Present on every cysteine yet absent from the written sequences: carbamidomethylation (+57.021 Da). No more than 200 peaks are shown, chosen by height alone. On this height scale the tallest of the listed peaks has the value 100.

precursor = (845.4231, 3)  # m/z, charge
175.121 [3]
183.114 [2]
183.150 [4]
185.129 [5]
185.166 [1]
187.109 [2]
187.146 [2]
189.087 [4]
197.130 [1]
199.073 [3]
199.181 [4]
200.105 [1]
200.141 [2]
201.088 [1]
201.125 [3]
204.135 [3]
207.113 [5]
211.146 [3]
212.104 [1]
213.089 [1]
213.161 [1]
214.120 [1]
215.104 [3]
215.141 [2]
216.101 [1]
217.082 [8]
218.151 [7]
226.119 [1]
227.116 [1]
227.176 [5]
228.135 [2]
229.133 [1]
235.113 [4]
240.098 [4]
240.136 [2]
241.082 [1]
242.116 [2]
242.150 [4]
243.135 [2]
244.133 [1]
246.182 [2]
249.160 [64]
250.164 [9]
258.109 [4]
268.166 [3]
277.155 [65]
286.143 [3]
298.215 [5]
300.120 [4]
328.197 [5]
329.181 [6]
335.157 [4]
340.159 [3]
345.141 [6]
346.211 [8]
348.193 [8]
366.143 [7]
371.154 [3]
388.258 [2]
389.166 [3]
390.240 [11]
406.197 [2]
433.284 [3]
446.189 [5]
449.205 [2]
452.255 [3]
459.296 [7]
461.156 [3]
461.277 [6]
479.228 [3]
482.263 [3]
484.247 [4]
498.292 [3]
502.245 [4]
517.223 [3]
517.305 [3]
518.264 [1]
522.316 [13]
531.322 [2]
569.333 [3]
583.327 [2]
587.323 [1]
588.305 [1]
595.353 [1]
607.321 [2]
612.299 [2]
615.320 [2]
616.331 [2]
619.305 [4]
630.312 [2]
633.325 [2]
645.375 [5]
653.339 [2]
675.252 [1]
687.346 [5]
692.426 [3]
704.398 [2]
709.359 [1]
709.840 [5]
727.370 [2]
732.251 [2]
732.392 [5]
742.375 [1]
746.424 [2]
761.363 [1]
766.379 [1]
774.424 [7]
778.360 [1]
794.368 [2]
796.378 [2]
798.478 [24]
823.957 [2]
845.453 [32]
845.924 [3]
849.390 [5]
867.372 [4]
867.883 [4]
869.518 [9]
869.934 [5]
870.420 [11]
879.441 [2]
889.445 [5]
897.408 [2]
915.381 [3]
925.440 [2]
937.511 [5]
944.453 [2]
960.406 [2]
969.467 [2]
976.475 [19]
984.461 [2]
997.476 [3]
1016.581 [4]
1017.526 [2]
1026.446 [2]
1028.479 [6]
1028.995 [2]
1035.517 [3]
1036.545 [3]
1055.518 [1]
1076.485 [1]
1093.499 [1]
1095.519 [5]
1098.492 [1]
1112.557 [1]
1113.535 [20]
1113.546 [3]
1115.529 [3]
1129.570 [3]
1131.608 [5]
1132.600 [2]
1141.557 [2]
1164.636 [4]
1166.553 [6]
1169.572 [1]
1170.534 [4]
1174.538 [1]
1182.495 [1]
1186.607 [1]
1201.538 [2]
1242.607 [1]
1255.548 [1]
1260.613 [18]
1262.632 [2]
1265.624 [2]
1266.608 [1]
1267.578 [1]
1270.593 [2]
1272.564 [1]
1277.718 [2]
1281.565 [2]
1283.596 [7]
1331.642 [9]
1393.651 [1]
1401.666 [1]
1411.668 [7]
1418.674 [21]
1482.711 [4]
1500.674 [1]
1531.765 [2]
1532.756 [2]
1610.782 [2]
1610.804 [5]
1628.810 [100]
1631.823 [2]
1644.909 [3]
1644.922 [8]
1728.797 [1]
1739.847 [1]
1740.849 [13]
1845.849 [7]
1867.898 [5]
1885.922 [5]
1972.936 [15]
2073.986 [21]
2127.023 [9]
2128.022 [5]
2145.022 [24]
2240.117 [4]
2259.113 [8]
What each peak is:
218.151	y(2) +AK
346.211	y(3) +Q
459.296	y(4) +L
645.375	y(5) +W
774.424	y(6) +E
889.445	y(7) +D
976.475	y(8) +S
1113.535	y(9) +H
1260.613	y(10) +F
1331.642	y(11) +A
1418.674	y(12) +S
709.840	y(12)++
1531.765	y(13) +I
766.379	y(13)++
1628.810	y(14) +P
1885.922	y(16) +EQ
1972.936	y(17) +S
2073.986	y(18) +T
2145.022	y(19) +A
1129.570	y(20)++ +I
277.155	b(2) +YL
390.240	b(3) +I
461.277	b(4) +A
200.141	y(2)-H2O
201.125	y(2)-NH3
328.197	y(3)-H2O
329.181	y(3)-NH3
1095.519	y(9)-H2O
1242.607	y(10)-H2O
1610.804	y(14)-H2O
1739.847	y(15)-NH3
869.934	y(15)-H2O++
870.420	y(15)-NH3++
1867.898	y(16)-H2O
1028.995	y(18)-NH3++
2127.023	y(19)-H2O
2240.117	y(20)-H2O
1186.607	b(11)-NH3
249.160	a(2)
433.284	a(4)
183.150	internal PI-CO
185.129	internal IA
189.087	internal TS
199.073	internal SE-H2O
199.181	internal LI-CO
200.105	internal QA
211.146	internal PI
217.082	internal SE
226.119	internal QP
227.176	internal LI
240.098	internal EQ-H2O
242.150	internal LQ
258.109	internal EQ
298.215	internal LIA
345.141	internal SEQ
389.166	internal ATSE
446.189	internal TSEQ
653.339	internal PISAFH
250.164	a(2) M+1
1532.756	y(13) M+1
2128.022	y(19)-H2O M+1
Leading candidate: YLIATSEQPISAFHSDEWLQAK - very high
Modified residues: none | Theoretical neutral mass: 2533.2489 Da | Mass error: -0.6 ppm | Bonds covered: 18 of 21 | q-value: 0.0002 | From protein: serine--tRNA ligase (SMACR_07013, A0A8S8ZA81) | Location: 246-267 | Observed mass: 2533.247 Da | Order not shown by the fragments: Y1-L2, E7-Q8, A21-K22

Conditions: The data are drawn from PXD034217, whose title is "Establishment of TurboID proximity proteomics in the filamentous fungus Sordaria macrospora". Origin (species): Sordaria macrospora. Mycelium ground in liquid nitrogen, lysed, SDS-denatured; biotinylated proteins enriched on Strep-Tactin Sepharose, short SDS-PAGE, in-gel trypsin digest, C18 StageTips; nanoLC C18 50 cm, Q Exactive HF, HCD, label-free quantification (MaxQuant). Recorded for this sample: material: mycelium; medium: Sordaria Westergaard's medium with 50 nM biotin and 40 mg/L arginine; time: 4 days growth; treatment: biotin boost 10 µM, 30 min; extract: biotin affinity purification (Strep-Tactin). Digest: trypsin. Spectra were acquired on Q Exactive HF. Note that fragments of known charge are reported as if singly charged.